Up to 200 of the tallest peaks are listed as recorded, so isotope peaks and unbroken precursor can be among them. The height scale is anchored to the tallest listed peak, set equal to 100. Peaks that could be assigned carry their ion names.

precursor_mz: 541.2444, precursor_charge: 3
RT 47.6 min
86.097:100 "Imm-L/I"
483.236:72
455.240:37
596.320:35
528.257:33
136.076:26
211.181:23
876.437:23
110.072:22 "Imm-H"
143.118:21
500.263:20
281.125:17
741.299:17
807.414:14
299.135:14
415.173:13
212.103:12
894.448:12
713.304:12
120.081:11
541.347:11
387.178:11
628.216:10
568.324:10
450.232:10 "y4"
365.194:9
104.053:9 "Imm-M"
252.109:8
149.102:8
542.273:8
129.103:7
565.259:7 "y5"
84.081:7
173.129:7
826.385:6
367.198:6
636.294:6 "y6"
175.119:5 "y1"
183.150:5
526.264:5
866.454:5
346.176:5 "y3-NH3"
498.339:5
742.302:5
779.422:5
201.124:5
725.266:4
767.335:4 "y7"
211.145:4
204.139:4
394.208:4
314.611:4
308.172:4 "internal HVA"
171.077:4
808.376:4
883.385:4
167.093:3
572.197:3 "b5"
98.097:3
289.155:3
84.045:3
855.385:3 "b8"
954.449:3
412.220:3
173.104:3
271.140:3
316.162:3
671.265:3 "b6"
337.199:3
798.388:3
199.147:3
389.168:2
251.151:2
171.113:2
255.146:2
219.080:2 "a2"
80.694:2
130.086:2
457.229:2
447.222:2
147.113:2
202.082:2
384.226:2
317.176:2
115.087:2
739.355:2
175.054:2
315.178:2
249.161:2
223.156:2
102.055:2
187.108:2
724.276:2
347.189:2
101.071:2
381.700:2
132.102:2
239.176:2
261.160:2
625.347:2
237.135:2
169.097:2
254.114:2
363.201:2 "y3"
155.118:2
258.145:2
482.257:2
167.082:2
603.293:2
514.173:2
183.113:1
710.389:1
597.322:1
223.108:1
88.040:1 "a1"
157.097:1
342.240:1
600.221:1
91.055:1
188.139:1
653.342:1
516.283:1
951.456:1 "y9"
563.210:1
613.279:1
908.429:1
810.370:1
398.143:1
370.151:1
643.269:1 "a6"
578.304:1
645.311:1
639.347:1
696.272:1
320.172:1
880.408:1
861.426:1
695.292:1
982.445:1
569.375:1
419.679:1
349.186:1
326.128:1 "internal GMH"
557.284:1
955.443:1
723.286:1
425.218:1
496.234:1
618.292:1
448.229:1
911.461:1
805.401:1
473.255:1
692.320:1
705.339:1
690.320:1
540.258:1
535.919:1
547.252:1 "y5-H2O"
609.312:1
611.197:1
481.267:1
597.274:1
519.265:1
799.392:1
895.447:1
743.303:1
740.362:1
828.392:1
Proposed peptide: DMGMHVAIMADSTSR - 99%
Mods: none | Theoretical neutral mass: 1620.7058 Da | Error: +3.4 ppm | Explained intensity: 20% | Precursor neutral mass: 1620.711 Da | Residues the ladder does not order: D1-H5, A7-I8, T13-S14

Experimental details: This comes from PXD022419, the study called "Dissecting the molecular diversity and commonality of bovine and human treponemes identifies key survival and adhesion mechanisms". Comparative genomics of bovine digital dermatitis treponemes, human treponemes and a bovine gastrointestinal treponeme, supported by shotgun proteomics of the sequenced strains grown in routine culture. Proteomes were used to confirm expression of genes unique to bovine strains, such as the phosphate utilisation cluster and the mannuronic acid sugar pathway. Sample details: organism: Treponema phagedenis; material: cell pellet. Digestion: trypsin. MS used: Q Exactive.